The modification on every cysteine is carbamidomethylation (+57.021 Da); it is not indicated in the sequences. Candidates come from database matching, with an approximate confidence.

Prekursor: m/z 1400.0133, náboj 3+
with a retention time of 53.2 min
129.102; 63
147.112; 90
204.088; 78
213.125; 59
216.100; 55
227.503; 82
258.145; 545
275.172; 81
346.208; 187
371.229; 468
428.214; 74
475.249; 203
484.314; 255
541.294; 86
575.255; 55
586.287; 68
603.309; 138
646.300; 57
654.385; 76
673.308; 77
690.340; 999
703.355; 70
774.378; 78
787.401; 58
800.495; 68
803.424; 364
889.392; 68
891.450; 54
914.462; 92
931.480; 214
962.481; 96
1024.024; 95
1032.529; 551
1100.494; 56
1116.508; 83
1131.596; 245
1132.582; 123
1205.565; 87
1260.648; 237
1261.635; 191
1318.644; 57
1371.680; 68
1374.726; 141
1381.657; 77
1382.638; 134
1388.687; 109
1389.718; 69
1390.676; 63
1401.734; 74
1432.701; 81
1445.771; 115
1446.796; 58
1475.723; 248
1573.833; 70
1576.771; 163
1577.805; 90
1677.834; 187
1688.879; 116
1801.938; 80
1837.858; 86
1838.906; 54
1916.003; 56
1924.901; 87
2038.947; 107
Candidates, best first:
* SAVLISTKPGCFIAGADLNMLNSCTTSQEVTQISQEAQK [very strong, 99%]
Modifications: only the fixed ones | Elemental formula: C176H293N49O63S3 | Calculated mass: 4197.0392 Da | Share of listed intensity explained: 76% | Cleavages seen: 29 of 38 | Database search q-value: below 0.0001 | Observed mass: 4197.018 Da | Stretches of unproven order: S1-V3, S6-K8, P9-I13, G15-A16
Assigned peaks: 129.10 = y1-H2O; 147.11 = y1; 216.10 = int. SQ; 258.15 = b3; 275.17 = y2; 346.21 = y3; 371.23 = b4; 475.25 = y4; 484.31 = b5; 586.29 = y5-NH3; 603.31 = y5; 646.30 = int. PGCFIA; 654.39 = b7-H2O; 673.31 = y6-NH3; 690.34 = y6; 800.50 = b8; 803.42 = y7; 914.46 = y8-NH3; 931.48 = y8; 1024.02 = b20++; 1032.53 = y9; 1131.60 = y10; 1260.65 = y11; 1371.68 = y12-NH3; 1374.73 = b13; 1388.69 = y12; 1445.77 = b14; 1475.72 = y13; 1573.83 = b16; 1576.77 = y14; 1677.83 = y15; 1688.88 = b17; 1801.94 = b18; 1837.86 = y16; 1916.00 = b19; 1924.90 = y17; 2038.95 = y18

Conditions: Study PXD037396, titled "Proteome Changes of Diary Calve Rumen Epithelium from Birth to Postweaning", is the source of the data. This one is from Bos taurus. Sample details: strain: Holstein; material: rumen epithelium. Cleavage enzyme: trypsin. Spectra from Q Exactive HF, fragmentation method HCD.